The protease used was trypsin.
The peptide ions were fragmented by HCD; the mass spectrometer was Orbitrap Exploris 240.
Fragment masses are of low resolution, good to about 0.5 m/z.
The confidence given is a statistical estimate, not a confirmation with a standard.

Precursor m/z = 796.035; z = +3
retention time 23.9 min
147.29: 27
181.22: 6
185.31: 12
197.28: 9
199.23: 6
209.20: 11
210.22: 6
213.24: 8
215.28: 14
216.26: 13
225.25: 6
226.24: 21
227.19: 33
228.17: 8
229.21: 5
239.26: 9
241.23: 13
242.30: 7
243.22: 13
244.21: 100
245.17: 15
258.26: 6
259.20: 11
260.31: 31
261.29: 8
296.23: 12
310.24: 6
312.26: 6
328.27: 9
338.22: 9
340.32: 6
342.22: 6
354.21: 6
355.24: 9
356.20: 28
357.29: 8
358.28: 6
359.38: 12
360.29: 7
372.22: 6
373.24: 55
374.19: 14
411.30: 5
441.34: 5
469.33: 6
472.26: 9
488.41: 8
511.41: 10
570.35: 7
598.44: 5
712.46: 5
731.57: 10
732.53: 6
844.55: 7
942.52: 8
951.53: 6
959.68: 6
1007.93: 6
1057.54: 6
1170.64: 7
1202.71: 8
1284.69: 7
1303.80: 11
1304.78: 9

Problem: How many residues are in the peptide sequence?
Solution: The peptide has 20 residues.

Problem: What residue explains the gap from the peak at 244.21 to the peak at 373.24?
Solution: The two peaks differ by 129.03; this matches glutamate (E), residue mass 129.04.

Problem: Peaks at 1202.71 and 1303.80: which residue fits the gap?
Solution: The separation is 101.09, consistent with threonine (T) at residue mass 101.05.

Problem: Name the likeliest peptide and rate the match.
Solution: DQEIEETTHTNEDINEEVIK
Probability correct: 99%
Other contenders: none

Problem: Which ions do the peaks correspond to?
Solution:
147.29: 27 [y1]
181.22: 6 [?]
185.31: 12 [?]
197.28: 9 [?]
199.23: 6 [?]
209.20: 11 [?]
210.22: 6 [?]
213.24: 8 [?]
215.28: 14 [?]
216.26: 13 [?]
225.25: 6 [?]
226.24: 21 [b2-H2O]
227.19: 33 [b2-NH3]
228.17: 8 [?]
229.21: 5 [?]
239.26: 9 [?]
241.23: 13 [?]
242.30: 7 [?]
243.22: 13 [y2-NH3]
244.21: 100 [b2]
245.17: 15 [?]
258.26: 6 [?]
259.20: 11 [?]
260.31: 31 [y2]
261.29: 8 [?]
296.23: 12 [?]
310.24: 6 [?]
312.26: 6 [?]
328.27: 9 [?]
338.22: 9 [?]
340.32: 6 [?]
342.22: 6 [?]
354.21: 6 [?]
355.24: 9 [b3-H2O]
356.20: 28 [b3-NH3]
357.29: 8 [b3-NH3 M+1]
358.28: 6 [?]
359.38: 12 [y3]
360.29: 7 [?]
372.22: 6 [?]
373.24: 55 [b3]
374.19: 14 [b3 M+1]
411.30: 5 [?]
441.34: 5 [?]
469.33: 6 [b4-NH3]
472.26: 9 [?]
488.41: 8 [y4]
511.41: 10 [?]
570.35: 7 [?]
598.44: 5 [?]
712.46: 5 [?]
731.57: 10 [y6]
732.53: 6 [?]
844.55: 7 [y7]
942.52: 8 [?]
951.53: 6 [?]
959.68: 6 [y8]
1007.93: 6 [?]
1057.54: 6 [?]
1170.64: 7 [?]
1202.71: 8 [y10]
1284.69: 7 [?]
1303.80: 11 [y11]
1304.78: 9 [y11 M+1]